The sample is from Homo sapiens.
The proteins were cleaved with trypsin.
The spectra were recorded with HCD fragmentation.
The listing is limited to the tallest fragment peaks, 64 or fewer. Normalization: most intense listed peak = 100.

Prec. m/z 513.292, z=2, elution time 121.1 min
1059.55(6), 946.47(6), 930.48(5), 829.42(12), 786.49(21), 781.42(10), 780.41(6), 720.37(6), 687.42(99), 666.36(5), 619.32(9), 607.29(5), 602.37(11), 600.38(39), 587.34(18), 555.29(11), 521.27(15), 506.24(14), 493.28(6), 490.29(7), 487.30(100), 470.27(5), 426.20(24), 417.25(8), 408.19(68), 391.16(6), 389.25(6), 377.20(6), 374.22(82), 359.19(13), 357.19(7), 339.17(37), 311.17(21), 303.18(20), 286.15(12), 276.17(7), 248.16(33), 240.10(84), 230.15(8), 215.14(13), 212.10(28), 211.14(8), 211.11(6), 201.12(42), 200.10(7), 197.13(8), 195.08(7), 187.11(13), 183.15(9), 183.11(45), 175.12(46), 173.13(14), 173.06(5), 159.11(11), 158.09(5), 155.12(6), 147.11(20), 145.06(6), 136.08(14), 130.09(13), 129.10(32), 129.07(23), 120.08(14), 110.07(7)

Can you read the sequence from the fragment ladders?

The precursor sits at m/z 513.292 with charge 2+, so the neutral mass is 1024.569 Da.

y ladder, read from the C-terminal end, beginning with water plus a proton (19.018):
y1 175.12: +156.10 = R
y2 303.18: +128.06 = Q
y3 374.22: +71.04 = A
y4 487.30: +113.08 = L/I
y5 600.38: +113.08 = L/I
y6 687.42: +87.04 = S
y7 786.49: +99.07 = V
Going from the last y ion to the whole peptide (MH+): 239.09 = residues not identified by this step

b series, reading in from the N-terminus, initial value a proton (1.007):
b(n) 240.10: +239.09 = residues not identified by this step
b(n) 339.17: +99.07 = V
b(n) 426.20: +87.03 = S

Partial sequence: [239.09]VSLLAQR. I and L are not distinguished.

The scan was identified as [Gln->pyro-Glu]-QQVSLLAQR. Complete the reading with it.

- [Gln->pyro-Glu]-QQ: calculated 239.091, observed 239.09
Whole peptide: calculated 1024.567 Da, measured 1024.569.

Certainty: 99%
Peaks accounted for: [(487.30, "y4+"), (687.42, "y6+"), (240.10, "b2+"), (374.22, "y3+"), (408.19, "b4-H2O+"), (175.12, "y1+"), (183.11, "int(SL-H2O)"), (201.12, "int(SL)"), (600.38, "y5+"), (339.17, "b3+"), (212.10, "a2+"), (426.20, "b4+"), (786.49, "y7+"), (311.17, "a3+"), (303.18, "y2+"), (521.27, "b5-H2O+"), (173.13, "int(SL-CO)"), (187.11, "int(VS)"), (286.15, "y2-NH3+"), (159.11, "int(VS-CO)"), (357.19, "y3-NH3+"), (200.10, "int(AQ)"), (158.09, "y1-NH3+"), (470.27, "y4-NH3+")]